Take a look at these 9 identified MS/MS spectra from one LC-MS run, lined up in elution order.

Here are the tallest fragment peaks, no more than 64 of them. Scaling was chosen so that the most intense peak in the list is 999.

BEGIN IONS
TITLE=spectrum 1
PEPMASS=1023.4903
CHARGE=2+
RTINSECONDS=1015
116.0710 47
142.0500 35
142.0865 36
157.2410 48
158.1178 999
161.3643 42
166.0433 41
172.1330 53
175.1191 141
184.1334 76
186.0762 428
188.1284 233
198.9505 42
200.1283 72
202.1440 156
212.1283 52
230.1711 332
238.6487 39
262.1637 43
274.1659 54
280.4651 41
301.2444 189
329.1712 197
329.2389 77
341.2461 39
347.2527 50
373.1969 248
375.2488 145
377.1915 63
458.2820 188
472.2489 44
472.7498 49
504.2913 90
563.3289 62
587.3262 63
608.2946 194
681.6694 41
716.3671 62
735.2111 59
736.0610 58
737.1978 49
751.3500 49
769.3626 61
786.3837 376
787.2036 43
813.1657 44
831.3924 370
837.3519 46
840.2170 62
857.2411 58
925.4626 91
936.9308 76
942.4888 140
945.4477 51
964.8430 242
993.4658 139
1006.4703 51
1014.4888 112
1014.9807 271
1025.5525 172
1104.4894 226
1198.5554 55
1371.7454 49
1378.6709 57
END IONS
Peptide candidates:
* (tmt)-VEEEDTGDRPGASGAGNR (confidence 0.90)
Error: +2.3 ppm | Source protein: EH domain binding protein 1-like 1 (Ehbp1l1, E9QP49)
Peak annotations:
* 175.1191 = y1
* 230.1711 = cleaved tag
* 301.2444 = a1
* 329.2389 = b1
* 458.2820 = b2
* 587.3262 = b3
* 608.2946 = y13 2+
* 716.3671 = b4
* 769.3626 = y9-NH3
* 786.3837 = y9
* 831.3924 = b5
* 925.4626 = y10-NH3
* 942.4888 = y10
* 1014.4888 = precursor-H2O 2+
* 1014.9807 = precursor-NH3 2+
* 1104.4894 = b8
* 1198.5554 = y13-NH3

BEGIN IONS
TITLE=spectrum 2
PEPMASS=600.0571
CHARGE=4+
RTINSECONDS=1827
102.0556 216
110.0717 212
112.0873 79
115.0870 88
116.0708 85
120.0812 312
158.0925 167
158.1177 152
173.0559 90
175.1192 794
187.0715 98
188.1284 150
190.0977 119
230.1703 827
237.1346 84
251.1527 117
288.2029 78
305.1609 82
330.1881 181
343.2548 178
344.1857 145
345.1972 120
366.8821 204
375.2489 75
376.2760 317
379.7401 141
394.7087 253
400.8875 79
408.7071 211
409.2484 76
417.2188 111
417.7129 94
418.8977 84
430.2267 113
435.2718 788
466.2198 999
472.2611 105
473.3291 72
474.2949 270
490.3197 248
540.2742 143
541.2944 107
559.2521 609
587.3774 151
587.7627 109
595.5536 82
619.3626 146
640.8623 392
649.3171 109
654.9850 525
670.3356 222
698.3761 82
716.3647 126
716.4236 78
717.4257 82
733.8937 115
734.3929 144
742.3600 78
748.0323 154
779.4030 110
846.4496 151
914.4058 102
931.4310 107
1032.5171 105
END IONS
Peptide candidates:
* (tmt)-DRGEEDADGSK(tmt)TQDLFR (confidence 0.99)
Error: +0.8 ppm | Source protein: Eukaryotic translation initiation factor 4 gamma 1 (Eif4g1, Q6NZJ6)
Peak annotations:
* 102.0556 = Imm-E
* 112.0873 = Imm-R-NH3
* 120.0812 = Imm-F
* 158.0925 = y1-NH3
* 173.0559 = DG internal
* 175.1192 = y1
* 187.0715 = GE internal
* 230.1703 = cleaved tag
* 251.1527 = b2 2+
* 305.1609 = y2-NH3
* 344.1857 = b4 2+
* 345.1972 = b1
* 408.7071 = b5 2+
* 435.2718 = y3
* 466.2198 = b6 2+
* 540.2742 = b11 3+
* 541.2944 = b3-NH3
* 559.2521 = b8 2+
* 587.7627 = b9 2+
* 595.5536 = precursor-H2O 4+
* 640.8623 = y9 2+
* 654.9850 = b14 3+
* 670.3356 = b4-NH3
* 698.3761 = y10 2+
* 733.8937 = y11 2+
* 734.3929 = y11 2+ iso1
* 779.4030 = y6
* 914.4058 = b6-NH3
* 931.4310 = b6

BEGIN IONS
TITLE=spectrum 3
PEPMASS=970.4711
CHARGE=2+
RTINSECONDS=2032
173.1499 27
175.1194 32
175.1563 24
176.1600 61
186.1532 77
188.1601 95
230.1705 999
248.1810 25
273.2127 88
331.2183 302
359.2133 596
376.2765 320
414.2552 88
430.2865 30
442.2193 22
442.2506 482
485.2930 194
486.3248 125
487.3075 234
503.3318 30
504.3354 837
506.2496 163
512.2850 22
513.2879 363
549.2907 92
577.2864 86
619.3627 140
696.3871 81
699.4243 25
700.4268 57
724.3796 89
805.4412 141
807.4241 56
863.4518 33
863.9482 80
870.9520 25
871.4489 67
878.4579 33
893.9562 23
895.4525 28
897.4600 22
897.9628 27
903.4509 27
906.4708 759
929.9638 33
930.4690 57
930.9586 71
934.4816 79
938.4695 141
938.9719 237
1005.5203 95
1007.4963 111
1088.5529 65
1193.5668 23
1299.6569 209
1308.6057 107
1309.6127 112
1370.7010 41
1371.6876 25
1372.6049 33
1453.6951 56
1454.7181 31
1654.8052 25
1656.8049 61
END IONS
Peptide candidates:
* (tmt)-EM(ox)APNM(ox)AEWDQK(tmt) (confidence 0.99)
Error: +2.8 ppm | Source protein: Isobutyryl-CoA dehydrogenase, mitochondrial (Acad8, Q9D7B6)
Peak annotations:
* 230.1705 = cleaved tag
* 331.2183 = a1
* 359.2133 = b1
* 376.2765 = y1
* 442.2506 = b2-CH4SO
* 486.3248 = y2-H2O
* 487.3075 = y2-NH3
* 504.3354 = y2
* 506.2496 = b2
* 513.2879 = b3-CH4SO
* 549.2907 = a3
* 577.2864 = b3
* 619.3627 = y3
* 724.3796 = b5-CH4SO
* 805.4412 = y4
* 934.4816 = y5
* 938.4695 = precursor-CH4SO 2+
* 938.9719 = precursor-CH4SO 2+ iso1
* 1005.5203 = y6
* 1088.5529 = y7-CH4SO
* 1299.6569 = y9-CH4SO
* 1370.7010 = y10-CH4SO
* 1372.6049 = b10-CH4SO

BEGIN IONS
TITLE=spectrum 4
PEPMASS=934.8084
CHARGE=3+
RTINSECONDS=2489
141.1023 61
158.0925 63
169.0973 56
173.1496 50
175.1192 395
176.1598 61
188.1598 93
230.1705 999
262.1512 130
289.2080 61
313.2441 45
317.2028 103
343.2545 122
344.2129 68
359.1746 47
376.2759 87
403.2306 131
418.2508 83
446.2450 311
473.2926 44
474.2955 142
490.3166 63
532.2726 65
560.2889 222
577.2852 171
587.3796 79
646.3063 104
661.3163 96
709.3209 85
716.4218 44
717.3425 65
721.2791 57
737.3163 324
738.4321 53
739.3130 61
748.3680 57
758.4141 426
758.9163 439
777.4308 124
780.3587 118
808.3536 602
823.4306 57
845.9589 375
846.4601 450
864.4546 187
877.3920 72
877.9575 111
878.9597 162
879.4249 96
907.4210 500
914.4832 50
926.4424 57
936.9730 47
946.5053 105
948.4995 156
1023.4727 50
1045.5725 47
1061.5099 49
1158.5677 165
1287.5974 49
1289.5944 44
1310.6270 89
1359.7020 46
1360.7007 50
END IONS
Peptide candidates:
* (tmt)-SEMC(cam)AVPAPDK(tmt)PALSEEEVER (confidence 0.99)
Error: +1.9 ppm | Source protein: Eukaryotic translation initiation factor 4 gamma 3 (Eif4g3, Q80XI3)
Peak annotations:
* 141.1023 = PA-CO internal
* 158.0925 = y1-NH3
* 169.0973 = PA internal
* 175.1192 = y1
* 230.1705 = cleaved tag
* 289.2080 = a1
* 317.2028 = b1
* 403.2306 = y3
* 418.2508 = a2
* 446.2450 = b2
* 473.2926 = DK(tmt) internal
* 532.2726 = y4
* 577.2852 = b3
* 661.3163 = y5
* 709.3209 = a4
* 737.3163 = b4
* 738.4321 = PAPDK(tmt) internal
* 758.4141 = y11 2+
* 758.9163 = y11 2+ iso1
* 780.3587 = a5
* 808.3536 = b5
* 864.4546 = y13 2+
* 877.3920 = y7
* 879.4249 = a6
* 907.4210 = b6
* 948.4995 = y15 2+
* 1061.5099 = y9
* 1158.5677 = y10
* 1287.5974 = b10

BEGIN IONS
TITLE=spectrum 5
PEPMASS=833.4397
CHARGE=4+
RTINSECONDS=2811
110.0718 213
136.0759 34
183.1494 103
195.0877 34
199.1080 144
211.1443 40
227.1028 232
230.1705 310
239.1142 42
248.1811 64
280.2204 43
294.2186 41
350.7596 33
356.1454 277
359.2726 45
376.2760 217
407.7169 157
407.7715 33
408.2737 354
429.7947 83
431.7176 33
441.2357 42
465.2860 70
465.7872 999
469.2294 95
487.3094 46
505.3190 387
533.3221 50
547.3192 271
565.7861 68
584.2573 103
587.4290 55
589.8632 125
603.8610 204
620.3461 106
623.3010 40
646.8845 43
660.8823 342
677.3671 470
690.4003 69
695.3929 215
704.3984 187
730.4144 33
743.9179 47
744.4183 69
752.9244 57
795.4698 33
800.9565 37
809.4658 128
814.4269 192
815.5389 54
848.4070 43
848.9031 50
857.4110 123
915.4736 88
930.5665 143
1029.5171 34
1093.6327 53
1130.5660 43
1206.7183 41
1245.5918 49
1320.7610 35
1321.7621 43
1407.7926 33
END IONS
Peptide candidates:
* (tmt)-K(tmt)LDDYLNSPLPEEIDTNTHGDEK(tmt) (confidence 0.99)
Error: +1.8 ppm | Source protein: Chloride intracellular channel protein 5 (Clic5, Q8BXK9)
Peak annotations:
* 110.0718 = Imm-H
* 136.0759 = Imm-Y
* 183.1494 = PL-CO internal
* 195.0877 = HG internal
* 199.1080 = PE-CO internal
* 211.1443 = PL internal
* 227.1028 = PE internal
* 230.1705 = cleaved tag
* 239.1142 = TH internal
* 294.2186 = b1 2+
* 350.7596 = b2 2+
* 356.1454 = PEE internal
* 376.2760 = y1
* 407.7169 = y5 2+
* 408.2737 = b3 2+
* 465.7872 = b4 2+
* 469.2294 = LPEE internal
* 487.3094 = y2-H2O
* 505.3190 = y2
* 547.3192 = b5 2+
* 565.7861 = y8 2+
* 584.2573 = PEEID internal
* 587.4290 = b1
* 603.8610 = b6 2+
* 620.3461 = y3
* 623.3010 = y9 2+
* 660.8823 = b7 2+
* 677.3671 = y4
* 695.3929 = b8-H2O 2+
* 704.3984 = b8 2+
* 743.9179 = b9-H2O 2+
* 744.4183 = b9-NH3 2+
* 752.9244 = b9 2+
* 800.9565 = b10-NH3 2+
* 809.4658 = b10 2+
* 814.4269 = y5
* 815.5389 = b3
* 848.4070 = y13-H2O 2+
* 848.9031 = y13-NH3 2+
* 857.4110 = y13 2+
* 915.4736 = y6
* 930.5665 = b4
* 1029.5171 = y7
* 1093.6327 = b5
* 1130.5660 = y8
* 1206.7183 = b6
* 1245.5918 = y9
* 1320.7610 = b7
* 1321.7621 = b7 iso1
* 1407.7926 = b8

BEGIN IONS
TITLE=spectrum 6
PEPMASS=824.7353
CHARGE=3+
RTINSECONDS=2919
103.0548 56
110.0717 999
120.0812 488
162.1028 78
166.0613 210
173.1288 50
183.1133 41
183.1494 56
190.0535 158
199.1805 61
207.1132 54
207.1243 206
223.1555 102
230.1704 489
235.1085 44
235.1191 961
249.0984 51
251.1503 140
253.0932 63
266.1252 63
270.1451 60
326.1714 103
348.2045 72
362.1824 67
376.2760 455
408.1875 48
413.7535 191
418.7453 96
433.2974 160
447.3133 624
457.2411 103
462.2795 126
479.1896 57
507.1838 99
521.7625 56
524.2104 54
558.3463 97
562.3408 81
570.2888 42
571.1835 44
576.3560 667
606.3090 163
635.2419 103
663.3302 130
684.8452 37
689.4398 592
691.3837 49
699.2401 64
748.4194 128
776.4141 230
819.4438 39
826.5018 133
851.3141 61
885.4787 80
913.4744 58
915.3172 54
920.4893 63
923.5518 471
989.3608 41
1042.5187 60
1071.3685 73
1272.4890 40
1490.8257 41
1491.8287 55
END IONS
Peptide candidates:
* (ac)-M(ox)EDHQTDSSISFLPHLEAK(tmt) (confidence 0.99)
Error: -0.0 ppm | Source protein: Cardiotrophin-1 (Ctf1, A0A0U1RNJ2)
Peak annotations:
* 110.0717 = Imm-H
* 120.0812 = Imm-F
* 190.0535 = b1
* 207.1132 = SF-CO internal
* 207.1243 = PH-CO internal
* 223.1555 = HL-CO internal
* 230.1704 = cleaved tag
* 235.1085 = SF internal
* 235.1191 = PH internal
* 251.1503 = HL internal
* 253.0932 = DH internal
* 266.1252 = HQ internal
* 348.2045 = LPH internal
* 376.2760 = y1
* 413.7535 = y5 2+
* 447.3133 = y2
* 462.2795 = y6 2+
* 507.1838 = b4-CH4SO
* 558.3463 = y3-H2O
* 571.1835 = b4
* 576.3560 = y3
* 635.2419 = b5-CH4SO
* 689.4398 = y4
* 699.2401 = b5
* 826.5018 = y5
* 851.3141 = b7-CH4SO
* 915.3172 = b7
* 923.5518 = y6
* 1071.3685 = b9-H2O

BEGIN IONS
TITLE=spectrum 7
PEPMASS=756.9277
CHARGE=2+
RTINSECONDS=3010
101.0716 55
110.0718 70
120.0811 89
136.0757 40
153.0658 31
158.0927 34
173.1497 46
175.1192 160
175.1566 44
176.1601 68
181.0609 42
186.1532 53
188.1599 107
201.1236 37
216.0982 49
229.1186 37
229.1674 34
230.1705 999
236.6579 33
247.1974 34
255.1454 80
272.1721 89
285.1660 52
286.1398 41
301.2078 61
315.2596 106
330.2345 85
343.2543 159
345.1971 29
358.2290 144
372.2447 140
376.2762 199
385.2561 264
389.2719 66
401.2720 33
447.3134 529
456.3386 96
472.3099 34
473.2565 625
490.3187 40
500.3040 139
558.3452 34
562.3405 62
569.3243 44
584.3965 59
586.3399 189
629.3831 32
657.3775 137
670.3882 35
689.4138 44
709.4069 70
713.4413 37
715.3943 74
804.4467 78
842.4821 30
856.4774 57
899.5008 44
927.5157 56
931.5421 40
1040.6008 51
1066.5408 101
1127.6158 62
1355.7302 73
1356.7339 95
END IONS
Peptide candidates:
* (tmt)-QDIAFFDAK(tmt) (confidence 0.99)
Error: +1.2 ppm | Source protein: Mitochondrial potassium channel ATP-binding subunit (Abcb8, Q9CXJ4)
Peak annotations:
* 101.0716 = Imm-Q
* 120.0811 = Imm-F
* 230.1705 = cleaved tag
* 330.2345 = a1
* 358.2290 = b1
* 376.2762 = y1
* 447.3134 = y2
* 473.2565 = b2
* 558.3452 = a3
* 562.3405 = y3
* 586.3399 = b3
* 629.3831 = a4
* 657.3775 = b4
* 709.4069 = y4
* 804.4467 = b5
* 856.4774 = y5
* 927.5157 = y6
* 1040.6008 = y7
* 1066.5408 = b7

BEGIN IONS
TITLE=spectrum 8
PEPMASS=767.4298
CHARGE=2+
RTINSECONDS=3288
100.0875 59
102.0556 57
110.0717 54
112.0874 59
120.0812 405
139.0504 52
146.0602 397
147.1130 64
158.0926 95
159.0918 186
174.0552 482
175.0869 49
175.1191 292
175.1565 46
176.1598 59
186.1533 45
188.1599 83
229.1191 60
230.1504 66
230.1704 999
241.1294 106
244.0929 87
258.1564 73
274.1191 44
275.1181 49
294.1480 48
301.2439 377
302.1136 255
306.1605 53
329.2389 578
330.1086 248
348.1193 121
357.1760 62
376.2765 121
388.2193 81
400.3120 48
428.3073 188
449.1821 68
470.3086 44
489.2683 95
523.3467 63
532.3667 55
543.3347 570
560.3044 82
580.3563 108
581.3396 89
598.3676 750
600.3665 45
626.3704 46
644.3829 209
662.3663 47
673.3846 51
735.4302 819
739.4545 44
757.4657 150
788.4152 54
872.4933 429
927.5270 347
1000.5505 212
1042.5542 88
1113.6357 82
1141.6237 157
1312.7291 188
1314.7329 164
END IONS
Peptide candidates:
* (tmt)-VVDTIDQLVM(ox)R (confidence 0.99)
Error: +1.0 ppm | Source protein: SURP and G-patch domain-containing protein 2 (Sugp2, Q8CH09)
Peak annotations:
* 112.0874 = Imm-R-NH3
* 158.0926 = y1-NH3
* 175.1191 = y1
* 230.1704 = cleaved tag
* 258.1564 = y2-CH4SO
* 301.2439 = a1
* 329.2389 = b1
* 357.1760 = IDQ internal
* 400.3120 = a2
* 428.3073 = b2
* 470.3086 = y4-CH4SO
* 543.3347 = b3
* 598.3676 = y5-CH4SO
* 626.3704 = b4-H2O
* 644.3829 = b4
* 662.3663 = y5
* 735.4302 = precursor-CH4SO 2+
* 739.4545 = b5-H2O
* 757.4657 = b5
* 872.4933 = b6
* 927.5270 = y8-CH4SO
* 1000.5505 = b7
* 1042.5542 = y9-CH4SO
* 1113.6357 = b8
* 1141.6237 = y10-CH4SO

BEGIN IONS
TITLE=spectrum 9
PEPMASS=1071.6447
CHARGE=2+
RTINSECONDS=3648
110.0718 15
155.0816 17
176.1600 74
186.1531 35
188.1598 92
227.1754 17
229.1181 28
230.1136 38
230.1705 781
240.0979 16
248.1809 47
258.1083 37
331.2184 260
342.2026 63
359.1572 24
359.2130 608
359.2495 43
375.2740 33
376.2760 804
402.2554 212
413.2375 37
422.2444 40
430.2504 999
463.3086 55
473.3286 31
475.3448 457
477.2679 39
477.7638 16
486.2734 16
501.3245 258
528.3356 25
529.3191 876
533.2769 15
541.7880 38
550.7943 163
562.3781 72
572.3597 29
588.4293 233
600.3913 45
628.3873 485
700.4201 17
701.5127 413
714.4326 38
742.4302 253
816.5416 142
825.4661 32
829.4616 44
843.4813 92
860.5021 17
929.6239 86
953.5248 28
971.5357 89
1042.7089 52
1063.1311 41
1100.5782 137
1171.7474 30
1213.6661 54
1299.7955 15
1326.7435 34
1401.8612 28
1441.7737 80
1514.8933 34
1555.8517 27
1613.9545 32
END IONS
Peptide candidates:
* (tmt)-EAVVNTQELLDLLVK(tmt) (confidence 0.99)
Error: +1.6 ppm | Source protein: Pre-mRNA-processing-splicing factor 8 (Prpf8, Q99PV0)
Peak annotations:
* 227.1754 = LL internal
* 229.1181 = LD internal
* 230.1136 = TQ internal
* 230.1705 = cleaved tag
* 240.0979 = QE-H2O internal
* 258.1083 = QE internal
* 331.2184 = a1
* 342.2026 = LLD internal
* 359.1572 = TQE internal
* 359.2130 = b1
* 359.2495 = y1-NH3
* 376.2760 = y1
* 402.2554 = a2
* 430.2504 = b2
* 475.3448 = y2
* 501.3245 = a3
* 529.3191 = b3
* 588.4293 = y3
* 600.3913 = a4
* 628.3873 = b4
* 701.5127 = y4
* 714.4326 = a5
* 742.4302 = b5
* 816.5416 = y5
* 825.4661 = b6-H2O
* 843.4813 = b6
* 929.6239 = y6
* 953.5248 = b7-H2O
* 971.5357 = b7
* 1042.7089 = y7
* 1063.1311 = precursor-NH3 2+
* 1100.5782 = b8
* 1171.7474 = y8
* 1213.6661 = b9
* 1326.7435 = b10
* 1441.7737 = b11
* 1514.8933 = y11
* 1613.9545 = y12

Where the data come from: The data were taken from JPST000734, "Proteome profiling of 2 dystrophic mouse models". Organism: Mus musculus. Conditions of this sample: strain: C57BL/6 background; material: tibialis anterior muscle; health: mixed: healthy and Duchenne muscular dystrophy models; multiplexed genotypes: wild type, mdx, mdx52 (3 mice each); fraction: IEF fraction 26. Cleaved with trypsin. Data were collected with HCD fragmentation on Q Exactive.